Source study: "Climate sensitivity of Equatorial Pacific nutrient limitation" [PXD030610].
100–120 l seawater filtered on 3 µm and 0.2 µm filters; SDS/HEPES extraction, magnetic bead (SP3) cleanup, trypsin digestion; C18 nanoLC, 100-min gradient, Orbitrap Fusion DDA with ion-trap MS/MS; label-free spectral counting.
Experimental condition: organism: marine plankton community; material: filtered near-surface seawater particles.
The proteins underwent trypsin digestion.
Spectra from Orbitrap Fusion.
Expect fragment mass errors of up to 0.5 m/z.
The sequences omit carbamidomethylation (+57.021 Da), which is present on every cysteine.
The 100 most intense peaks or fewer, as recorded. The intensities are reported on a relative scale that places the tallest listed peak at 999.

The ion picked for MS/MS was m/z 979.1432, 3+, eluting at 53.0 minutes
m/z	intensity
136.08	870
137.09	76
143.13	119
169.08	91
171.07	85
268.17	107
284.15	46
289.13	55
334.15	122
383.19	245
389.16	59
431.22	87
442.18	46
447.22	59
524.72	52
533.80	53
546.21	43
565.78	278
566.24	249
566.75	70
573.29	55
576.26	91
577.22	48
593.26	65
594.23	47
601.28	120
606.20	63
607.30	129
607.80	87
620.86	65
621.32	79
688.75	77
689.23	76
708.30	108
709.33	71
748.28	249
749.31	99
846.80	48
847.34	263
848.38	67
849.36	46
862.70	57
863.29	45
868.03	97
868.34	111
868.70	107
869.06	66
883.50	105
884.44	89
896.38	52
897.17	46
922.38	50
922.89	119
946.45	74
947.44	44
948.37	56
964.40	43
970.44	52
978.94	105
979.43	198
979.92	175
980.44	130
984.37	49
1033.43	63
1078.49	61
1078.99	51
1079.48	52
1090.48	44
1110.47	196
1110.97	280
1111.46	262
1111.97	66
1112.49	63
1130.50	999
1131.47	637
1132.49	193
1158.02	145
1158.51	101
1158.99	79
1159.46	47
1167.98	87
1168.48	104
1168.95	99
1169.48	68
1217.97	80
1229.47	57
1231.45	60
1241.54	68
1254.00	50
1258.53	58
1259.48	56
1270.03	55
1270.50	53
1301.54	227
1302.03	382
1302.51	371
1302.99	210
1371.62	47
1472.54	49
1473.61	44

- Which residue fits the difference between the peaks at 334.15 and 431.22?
  The residue mass of proline (P) is 97.05, which matches the gap of 97.07.

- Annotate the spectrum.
  y3 +HYK (447.22), y4 +E (576.26), y6 +GD (748.28), y7 +V (847.34), y8 +V (946.45), y9 +S (1033.43), y10 +P (1130.50), y10^2+ (565.78), y11 +Q (1258.53), y12 +L (1371.62), y19^3+ (708.30), y20^2+ +P (1110.97), y21^2+ +D (1168.48), y22^2+ +V (1217.97), y24^2+ +PA (1302.03), y24^3+ (868.34), b2 +GI (171.07), b3 +Y (334.15), b4 +P (431.22), b6 +AV (601.28), b12 (1229.47), y11-17 (1241.54), a2 (143.13), a6 (573.29), imm. Y (136.08), y6 isotope (749.31), y7 isotope (848.38), y8 isotope (947.44), y10 isotope (1131.47), y11 isotope (1259.48)

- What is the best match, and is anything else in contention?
  GIYPAVDPLDSTSTM(+15.99)LQPSVVGDEHYK
Confidence: 99%

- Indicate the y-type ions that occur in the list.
  y3, y4, y6, y7, y8, y9, y10, y11, y12, y19, y20, y21, y22 and y24.

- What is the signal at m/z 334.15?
  m/z 334.15 = b3; the first 3 residues (GIY), charge 1+.

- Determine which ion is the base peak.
  Assignment for m/z 1130.50: y10, i.e. the last 10 residues (PSVVGDEHYK), charge 1+.